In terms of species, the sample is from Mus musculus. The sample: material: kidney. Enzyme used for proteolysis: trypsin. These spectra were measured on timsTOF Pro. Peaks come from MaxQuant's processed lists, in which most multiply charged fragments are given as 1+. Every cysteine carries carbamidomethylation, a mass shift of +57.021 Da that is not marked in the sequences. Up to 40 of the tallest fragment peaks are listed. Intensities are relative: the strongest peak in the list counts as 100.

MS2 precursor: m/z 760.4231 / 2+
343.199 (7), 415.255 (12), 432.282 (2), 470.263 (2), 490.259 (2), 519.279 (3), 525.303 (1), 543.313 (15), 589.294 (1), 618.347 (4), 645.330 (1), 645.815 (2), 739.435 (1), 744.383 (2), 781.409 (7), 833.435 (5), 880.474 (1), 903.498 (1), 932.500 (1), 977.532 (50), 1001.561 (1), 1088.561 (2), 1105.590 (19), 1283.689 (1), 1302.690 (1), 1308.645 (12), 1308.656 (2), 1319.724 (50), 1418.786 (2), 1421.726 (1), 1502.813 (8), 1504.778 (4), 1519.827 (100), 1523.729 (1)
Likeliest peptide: TVK(+86.04)QPVYVADVSK [0.90]
Precursor error: +1.5 ppm; Explained intensity: 85%; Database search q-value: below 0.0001; Source protein: NADH dehydrogenase [ubiquinone] 1 alpha subcomplex subunit 9, mitochondrial (Ndufa9, Q9DC69); Location: 235-247; Taxon: Mus musculus; Neutral mass: 1518.832 Da; Order not fixed by the main ion series: A9-K13
Assigned peaks:
  519.279 y5
  618.347 y6 +V
  781.409 y7 +Y
  880.474 y8 +V
  977.532 y9 +P
  1105.590 y10 +Q
  1319.724 y11 +K(+86.04)
  1418.786 y12 +V
  415.255 b3 +TVK(+86.04)
  543.313 b4 +Q
  739.435 b6 +PV
  1001.561 b8 +YV
  1088.561 y10-NH3
  1302.690 y11-NH3
  525.303 b4-H2O
  1519.827 prec
  343.199 K(+86.04)Q internal